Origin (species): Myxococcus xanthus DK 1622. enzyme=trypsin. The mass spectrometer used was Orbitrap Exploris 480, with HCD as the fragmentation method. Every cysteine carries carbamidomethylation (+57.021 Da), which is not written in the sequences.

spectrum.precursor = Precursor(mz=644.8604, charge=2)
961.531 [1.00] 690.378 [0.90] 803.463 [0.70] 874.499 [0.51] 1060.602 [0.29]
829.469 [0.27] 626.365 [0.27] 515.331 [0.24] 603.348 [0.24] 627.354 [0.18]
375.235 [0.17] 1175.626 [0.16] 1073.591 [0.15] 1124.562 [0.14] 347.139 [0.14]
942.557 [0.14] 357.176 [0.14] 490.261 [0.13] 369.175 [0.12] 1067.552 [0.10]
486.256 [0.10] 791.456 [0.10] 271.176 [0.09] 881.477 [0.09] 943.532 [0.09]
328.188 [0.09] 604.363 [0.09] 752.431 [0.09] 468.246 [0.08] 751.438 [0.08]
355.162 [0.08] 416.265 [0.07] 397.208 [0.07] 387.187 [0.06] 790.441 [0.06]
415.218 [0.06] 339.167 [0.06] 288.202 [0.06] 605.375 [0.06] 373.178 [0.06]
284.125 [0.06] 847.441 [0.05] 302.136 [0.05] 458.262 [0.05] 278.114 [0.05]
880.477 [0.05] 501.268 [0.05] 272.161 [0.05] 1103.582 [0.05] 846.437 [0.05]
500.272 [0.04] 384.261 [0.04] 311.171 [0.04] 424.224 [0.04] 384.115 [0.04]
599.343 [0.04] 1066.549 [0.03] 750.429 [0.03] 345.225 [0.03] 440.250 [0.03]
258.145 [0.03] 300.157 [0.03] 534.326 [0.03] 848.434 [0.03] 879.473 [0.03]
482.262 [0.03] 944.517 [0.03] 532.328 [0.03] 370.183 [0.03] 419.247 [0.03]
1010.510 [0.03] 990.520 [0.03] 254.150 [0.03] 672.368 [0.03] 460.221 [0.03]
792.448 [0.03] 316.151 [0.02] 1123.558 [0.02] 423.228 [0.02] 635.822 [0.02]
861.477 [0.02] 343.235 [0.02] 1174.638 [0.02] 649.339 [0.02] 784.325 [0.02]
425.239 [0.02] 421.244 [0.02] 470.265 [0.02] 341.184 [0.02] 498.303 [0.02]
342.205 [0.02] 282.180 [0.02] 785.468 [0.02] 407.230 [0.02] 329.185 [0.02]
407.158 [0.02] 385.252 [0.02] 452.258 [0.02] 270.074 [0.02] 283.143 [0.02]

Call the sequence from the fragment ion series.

The precursor ion (m/z 644.8604, charge 2+) has a neutral mass of 1287.706 Da.

y series read C-terminus first; origin at water plus a proton (19.018):
y2 288.202: +269.184 = a gap that may be L/I + R (this step gives no order)
y3 375.235: +87.033 = S
y4 490.261: +115.026 = D
y5 603.348: +113.087 = L/I
y6 690.378: +87.030 = S
y7 803.463: +113.085 = L/I
y8 874.499: +71.036 = A
y9 961.531: +87.032 = S
y10 1060.602: +99.071 = V
y11 1175.626: +115.024 = D
From the final y ion to the full peptide (MH+): 113.09 = L/I

Reading the b ions from the N-terminus, with a proton (1.007) as the start:
b? 328.188: +327.181 = a stretch of undetermined residues
b? 415.218: +87.030 = S
b? 486.256: +71.038 = A
b? 599.343: +113.087 = L/I

Combined: LDVSALSLDS<269.184>. These steps give only the mass of each gap. L stands for leucine or isoleucine, which have the same mass.

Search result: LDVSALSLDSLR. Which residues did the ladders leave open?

- LR: calculated 269.185, observed 269.184
Total: 1287.703 Da calculated, 1287.706 Da from the precursor.

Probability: 99%
Fragment annotation:
internal-SAL-18: 254.150
internal-VSA: 258.145
y2-17: 271.176
internal-SAL: 272.161
internal-DVS-18: 284.125
y2: 288.202
internal-DVS: 302.136
internal-SLD: 316.151
b3: 328.188
y3: 375.235
b4-18: 397.208
b4: 415.218
a5: 458.262
b5-18: 468.246
b5: 486.256
y4: 490.261
b6: 599.343
y5: 603.348
y6-18: 672.368
y6: 690.378
y7: 803.463
y8: 874.499
y9: 961.531
y10: 1060.602
y11: 1175.626
Probable co-eluting peptide: YGGEEFALMLR (2+), giving b3 278.114, b4 407.158, y4 532.328, y6 750.429, y7 879.473